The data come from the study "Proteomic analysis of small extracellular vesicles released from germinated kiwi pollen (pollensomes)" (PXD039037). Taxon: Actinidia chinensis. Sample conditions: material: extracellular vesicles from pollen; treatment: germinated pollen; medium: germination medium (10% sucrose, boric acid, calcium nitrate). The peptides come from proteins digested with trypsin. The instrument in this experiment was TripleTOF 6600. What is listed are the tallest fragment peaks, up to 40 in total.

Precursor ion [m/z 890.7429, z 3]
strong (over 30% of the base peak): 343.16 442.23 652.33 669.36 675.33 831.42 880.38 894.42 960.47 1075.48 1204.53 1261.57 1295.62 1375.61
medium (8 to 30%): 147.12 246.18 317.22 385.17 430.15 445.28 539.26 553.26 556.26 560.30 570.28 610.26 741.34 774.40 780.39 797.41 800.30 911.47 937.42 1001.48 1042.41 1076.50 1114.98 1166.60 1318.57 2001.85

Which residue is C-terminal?
Lysine, K.

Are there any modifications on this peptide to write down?
The answer is no.

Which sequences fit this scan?
GAVDVNIGANPSAEGGGEDEGVDDQAVK
Confidence: 99%

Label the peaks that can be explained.
147.12 -> y1; 246.18 -> y2; 317.22 -> y3; 445.28 -> y4; 560.30 -> y5; 675.33 -> y6; 774.40 -> y7; 831.42 -> y8; 960.47 -> y9; 1075.48 -> y10; 1204.53 -> y11; 1261.57 -> y12; 1318.57 -> y13; 1375.61 -> y14; 880.38 -> y18++; 937.42 -> y19++; 2001.85 -> y21; 343.16 -> b4; 442.23 -> b5; 556.26 -> b6; 669.36 -> b7; 797.41 -> b9; 911.47 -> b10; 1166.60 -> b13; 1295.62 -> b14; 652.33 -> b7-NH3; 780.39 -> b9-NH3; 894.42 -> b10-NH3; 385.17 -> int(PSAE); 430.15 -> int(DDQA)